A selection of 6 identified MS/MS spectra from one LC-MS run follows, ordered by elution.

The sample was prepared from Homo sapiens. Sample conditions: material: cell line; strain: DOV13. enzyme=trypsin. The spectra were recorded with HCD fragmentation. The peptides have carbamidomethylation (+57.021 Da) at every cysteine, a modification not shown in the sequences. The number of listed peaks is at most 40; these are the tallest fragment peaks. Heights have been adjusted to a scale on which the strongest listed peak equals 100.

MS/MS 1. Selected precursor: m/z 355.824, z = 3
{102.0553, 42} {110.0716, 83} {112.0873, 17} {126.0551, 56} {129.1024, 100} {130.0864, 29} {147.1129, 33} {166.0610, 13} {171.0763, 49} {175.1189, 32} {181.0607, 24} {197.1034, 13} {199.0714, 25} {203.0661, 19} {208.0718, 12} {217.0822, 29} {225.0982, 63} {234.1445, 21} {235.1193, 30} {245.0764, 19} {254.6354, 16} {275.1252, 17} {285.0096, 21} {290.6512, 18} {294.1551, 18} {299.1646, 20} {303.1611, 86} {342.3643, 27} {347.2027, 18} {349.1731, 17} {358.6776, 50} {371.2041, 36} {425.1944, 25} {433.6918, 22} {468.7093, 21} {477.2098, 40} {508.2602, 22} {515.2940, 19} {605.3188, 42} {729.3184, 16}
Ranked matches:
1) ESDEPHHSK [0.99]
Calculated monoisotopic mass: 1064.4523 Da | Share of listed intensity explained: 67% | Bond coverage: 7 of 8
Labelled peaks:
ion	m/z
a1	102.0553
imm. H	110.0716
y1-H2O	129.1024
y1-NH3	130.0864
y1	147.1129
internal HS-CO	197.1034
b2-H2O	199.0714
internal SD	203.0661
b2	217.0822
internal HS	225.0982
y2	234.1445
internal PH	235.1193
internal DE	245.0764
y4++	254.6354
internal HH	275.1252
y5-H2O++	294.1551
y5++	303.1611
y6-H2O++	358.6776
y3	371.2041
y7++	425.1944
y8++	468.7093
y4	508.2602
y5	605.3188

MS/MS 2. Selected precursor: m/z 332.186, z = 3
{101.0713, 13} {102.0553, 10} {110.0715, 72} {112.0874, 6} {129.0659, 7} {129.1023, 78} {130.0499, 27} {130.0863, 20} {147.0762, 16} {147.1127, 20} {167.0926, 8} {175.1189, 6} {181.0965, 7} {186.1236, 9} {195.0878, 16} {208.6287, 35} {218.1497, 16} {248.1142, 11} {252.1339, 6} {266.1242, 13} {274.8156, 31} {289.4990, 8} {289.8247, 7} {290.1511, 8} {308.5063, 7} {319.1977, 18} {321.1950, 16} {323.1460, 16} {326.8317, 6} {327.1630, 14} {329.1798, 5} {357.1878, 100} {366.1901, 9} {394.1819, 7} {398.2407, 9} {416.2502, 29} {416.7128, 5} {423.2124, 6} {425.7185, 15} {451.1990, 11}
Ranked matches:
1) AGHGAGKPTAK [0.99]
Calculated monoisotopic mass: 993.5356 Da | Share of listed intensity explained: 59% | Bond coverage: 9 of 10
Labelled peaks:
ion	m/z
a2	101.0713
imm. H	110.0715
b2	129.0659
y1-H2O	129.1023
y1-NH3	130.0863
y1	147.1127
internal GH-CO	167.0926
internal GK	186.1236
internal GH	195.0878
y4++	208.6287
y2	218.1497
b3-H2O	248.1142
b3	266.1242
y9+++	289.4990
b7++	290.1511
y10+++	308.5063
y3	319.1977
b4	323.1460
a5	366.1901
b5	394.1819
y4-H2O	398.2407
y4	416.2502

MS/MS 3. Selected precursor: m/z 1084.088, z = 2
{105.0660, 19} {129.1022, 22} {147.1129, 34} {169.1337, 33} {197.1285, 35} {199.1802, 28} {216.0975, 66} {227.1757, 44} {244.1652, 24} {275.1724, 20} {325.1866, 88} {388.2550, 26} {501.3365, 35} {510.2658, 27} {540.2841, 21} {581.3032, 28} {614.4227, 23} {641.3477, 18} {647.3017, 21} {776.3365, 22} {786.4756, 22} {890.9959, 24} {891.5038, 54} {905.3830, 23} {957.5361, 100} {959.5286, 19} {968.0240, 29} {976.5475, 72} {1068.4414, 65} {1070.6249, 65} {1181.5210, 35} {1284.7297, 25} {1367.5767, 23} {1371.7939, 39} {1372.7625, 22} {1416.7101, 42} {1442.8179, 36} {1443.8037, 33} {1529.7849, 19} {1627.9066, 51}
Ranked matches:
1) SQPVQGQASTIIGNGDLLLQK [0.99]
Calculated monoisotopic mass: 2166.1644 Da | Share of listed intensity explained: 68% | Bond coverage: 13 of 20
Labelled peaks:
ion	m/z
y1-H2O	129.1022
y1	147.1129
internal PV-CO	169.1337
internal PV	197.1285
internal II-CO	199.1802
b2	216.0975
internal II	227.1757
y2	275.1724
internal QPV	325.1866
y3	388.2550
y4	501.3365
internal PVQGQ	510.2658
b5	540.2841
internal PVQGQA	581.3032
y5	614.4227
y7	786.4756
y9	957.5361
y19-NH3++	968.0240
y19++	976.5475
y10	1070.6249
y12	1284.7297
y13	1371.7939
y14	1442.8179
y16	1627.9066

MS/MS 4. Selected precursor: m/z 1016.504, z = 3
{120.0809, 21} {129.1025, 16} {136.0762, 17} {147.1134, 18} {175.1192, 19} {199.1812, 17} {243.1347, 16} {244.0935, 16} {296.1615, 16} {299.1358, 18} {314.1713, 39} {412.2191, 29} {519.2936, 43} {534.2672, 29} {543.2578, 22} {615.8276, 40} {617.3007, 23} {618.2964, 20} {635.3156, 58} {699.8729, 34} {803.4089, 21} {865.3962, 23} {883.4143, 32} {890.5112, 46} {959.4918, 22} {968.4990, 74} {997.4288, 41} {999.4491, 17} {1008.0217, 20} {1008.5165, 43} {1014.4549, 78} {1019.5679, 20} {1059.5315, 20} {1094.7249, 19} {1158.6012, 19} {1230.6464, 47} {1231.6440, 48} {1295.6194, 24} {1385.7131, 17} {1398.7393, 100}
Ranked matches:
1) ENLDPSNLMPPPNQTPAPDQPFALSTVR isolated at M+1 [0.90]
Calculated monoisotopic mass: 3045.4866 Da | Share of listed intensity explained: 67% | Bond coverage: 8 of 27
Labelled peaks:
ion	m/z
imm. F	120.0809
y1	175.1192
b2	244.0935
internal PSN	299.1358
internal PSNL	412.2191
internal PPPNQ	534.2672
internal PSNLM	543.2578
y11++	615.8276
internal PPPNQT	635.3156
y13++	699.8729
b8	883.4143
y8	890.5112
y18-H2O++	959.4918
y18++	968.4990
b9-NH3	997.4288
y19-H2O++	1008.0217
y19-NH3++	1008.5165
b9	1014.4549
y11	1230.6464
y11 13C	1231.6440
y13	1398.7393

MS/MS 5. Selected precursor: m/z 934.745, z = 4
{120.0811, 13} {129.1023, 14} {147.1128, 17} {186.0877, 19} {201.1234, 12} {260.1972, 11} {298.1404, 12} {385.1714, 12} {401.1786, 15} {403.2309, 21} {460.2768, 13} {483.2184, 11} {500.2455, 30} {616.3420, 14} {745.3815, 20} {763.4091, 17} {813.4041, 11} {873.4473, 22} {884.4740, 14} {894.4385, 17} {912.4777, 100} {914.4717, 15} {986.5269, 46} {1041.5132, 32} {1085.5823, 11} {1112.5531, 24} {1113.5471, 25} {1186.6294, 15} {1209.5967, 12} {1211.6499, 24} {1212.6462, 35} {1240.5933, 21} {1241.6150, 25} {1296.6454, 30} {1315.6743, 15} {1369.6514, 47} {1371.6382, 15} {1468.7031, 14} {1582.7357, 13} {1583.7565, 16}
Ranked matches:
1) VVEREEAVPEASPVTQAGASVITVETVIQENVGAQK isolated at M+1 [0.90]
Calculated monoisotopic mass: 3733.9374 Da | Share of listed intensity explained: 52% | Bond coverage: 14 of 35
Labelled peaks:
ion	m/z
y1-H2O	129.1023
y1	147.1128
internal VT	201.1234
internal PEA	298.1404
internal PEAS	385.1714
y4	403.2309
y6	616.3420
y7	745.3815
b7	813.4041
y8	873.4473
b8	912.4777
y9	986.5269
y10	1085.5823
y11	1186.6294
b11	1209.5967
y24-NH3++	1211.6499
y35+++	1212.6462
b12	1296.6454
y12	1315.6743

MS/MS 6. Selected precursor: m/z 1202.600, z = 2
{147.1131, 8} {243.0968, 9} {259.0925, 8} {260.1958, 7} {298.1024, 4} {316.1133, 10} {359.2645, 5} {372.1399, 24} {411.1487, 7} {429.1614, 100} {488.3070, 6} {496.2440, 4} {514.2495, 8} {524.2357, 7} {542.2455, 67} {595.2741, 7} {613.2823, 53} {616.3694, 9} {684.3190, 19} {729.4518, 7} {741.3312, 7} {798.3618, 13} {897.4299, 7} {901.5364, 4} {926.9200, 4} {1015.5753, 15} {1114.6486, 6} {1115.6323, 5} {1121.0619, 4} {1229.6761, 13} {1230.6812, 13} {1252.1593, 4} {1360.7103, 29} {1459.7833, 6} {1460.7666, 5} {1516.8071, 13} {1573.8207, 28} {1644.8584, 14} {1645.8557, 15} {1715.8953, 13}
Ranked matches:
1) (ac)-M(ox)AEEGIAAGGVMDVNTALQEVLK [0.90]
Calculated monoisotopic mass: 2403.1662 Da | Share of listed intensity explained: 39% | Bond coverage: 16 of 22
Labelled peaks:
ion	m/z
y1	147.1131
y2	260.1958
internal EEG-H2O	298.1024
internal EEG	316.1133
y3	359.2645
y4	488.3070
y5	616.3694
y6	729.4518
y8	901.5364
y9	1015.5753
y10	1114.6486
y11	1229.6761
y11 13C	1230.6812
y12	1360.7103
y13	1459.7833
y14	1516.8071
y15	1573.8207
y16	1644.8584
y16 13C	1645.8557
y17	1715.8953